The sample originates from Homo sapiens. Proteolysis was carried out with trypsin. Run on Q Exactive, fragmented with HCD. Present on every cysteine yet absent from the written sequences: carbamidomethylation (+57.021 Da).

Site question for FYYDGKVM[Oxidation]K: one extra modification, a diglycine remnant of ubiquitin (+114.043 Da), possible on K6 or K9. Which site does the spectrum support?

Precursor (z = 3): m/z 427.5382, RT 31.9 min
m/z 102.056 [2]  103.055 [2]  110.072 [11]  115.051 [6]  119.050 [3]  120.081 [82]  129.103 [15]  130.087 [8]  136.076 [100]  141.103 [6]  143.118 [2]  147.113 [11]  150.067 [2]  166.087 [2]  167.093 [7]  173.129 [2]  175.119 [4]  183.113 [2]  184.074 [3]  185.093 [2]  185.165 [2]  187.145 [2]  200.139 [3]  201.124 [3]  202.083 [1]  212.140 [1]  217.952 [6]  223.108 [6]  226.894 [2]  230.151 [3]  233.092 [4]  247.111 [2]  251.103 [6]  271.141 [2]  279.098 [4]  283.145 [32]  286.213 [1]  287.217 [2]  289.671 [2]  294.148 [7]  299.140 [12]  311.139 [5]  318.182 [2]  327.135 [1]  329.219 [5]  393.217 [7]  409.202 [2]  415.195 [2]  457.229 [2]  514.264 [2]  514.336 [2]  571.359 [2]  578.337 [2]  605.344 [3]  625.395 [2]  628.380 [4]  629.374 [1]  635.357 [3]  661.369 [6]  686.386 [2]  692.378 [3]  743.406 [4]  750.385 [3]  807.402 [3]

Placement on K6 fits y1 at 147.113, y2 at 294.148 and y3 at 393.217; placement on K9 does not. K6 carries the modification: FYYDGK[GG]VM[Oxidation]K.

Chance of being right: 0.99
Peak assignments: 147.11 y1 +K | 294.15 y2 +M[Oxidation] | 393.22 y3 +V | 635.36 y4 +K[GG] | 318.18 y4^2+ | 692.38 y5 +G | 807.40 y6 +D | 311.14 b2 +FY | 129.10 y1-18 | 130.09 y1-17 | 230.15 y2-64 | 329.22 y3-64 | 571.36 y4-64 | 628.38 y5-64 | 743.41 y6-64 | 283.15 a2 | 247.11 int. VM[Oxidation] | 251.10 int. YD-28 | 279.10 int. YD | 299.14 int. YY-28 | 327.14 int. YY | 415.20 int. DGK[GG] | 514.26 int. DGK[GG]V | 120.08 imm F | 136.08 imm Y